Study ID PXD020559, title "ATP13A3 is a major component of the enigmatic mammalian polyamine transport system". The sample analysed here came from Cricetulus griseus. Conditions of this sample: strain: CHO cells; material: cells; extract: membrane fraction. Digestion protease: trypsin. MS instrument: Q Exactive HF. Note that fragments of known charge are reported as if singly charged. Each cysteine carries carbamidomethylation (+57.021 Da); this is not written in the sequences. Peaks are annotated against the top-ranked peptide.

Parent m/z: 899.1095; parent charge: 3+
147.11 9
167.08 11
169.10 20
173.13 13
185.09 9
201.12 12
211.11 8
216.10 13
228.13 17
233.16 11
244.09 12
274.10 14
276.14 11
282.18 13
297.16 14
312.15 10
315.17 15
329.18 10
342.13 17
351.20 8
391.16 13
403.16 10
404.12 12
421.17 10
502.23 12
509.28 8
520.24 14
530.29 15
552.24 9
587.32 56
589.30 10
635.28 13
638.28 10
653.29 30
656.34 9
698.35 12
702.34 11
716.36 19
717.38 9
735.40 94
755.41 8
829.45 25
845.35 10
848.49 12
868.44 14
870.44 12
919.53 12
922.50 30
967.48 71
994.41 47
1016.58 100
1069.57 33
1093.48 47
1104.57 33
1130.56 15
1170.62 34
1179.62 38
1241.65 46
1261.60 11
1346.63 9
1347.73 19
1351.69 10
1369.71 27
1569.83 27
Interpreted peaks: 147.11 (y1 +K), 351.20 (y3 +GF), 735.40 (y7), 848.49 (y8 +L), 919.53 (y9 +A), 1016.58 (y10 +P), 1347.73 (y13 +PSF), 244.09 (b2 +NE), 404.12 (b3 +C), 845.35 (b8), 216.10 (a2), 282.18 (int PAL), 391.16 (int FQD), 589.30 (int PSSLGF)
Peptide: NECLEAGALFQDPSFPALPSSLGFK
Reliability: 90%
Close rivals: -
Intensity explained: 26% | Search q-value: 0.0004 | Source protein: Calpain-2 catalytic subunit (Capn2, A0A8C2N0P3) | Location: 37-61 | Neutral mass: 2694.307 Da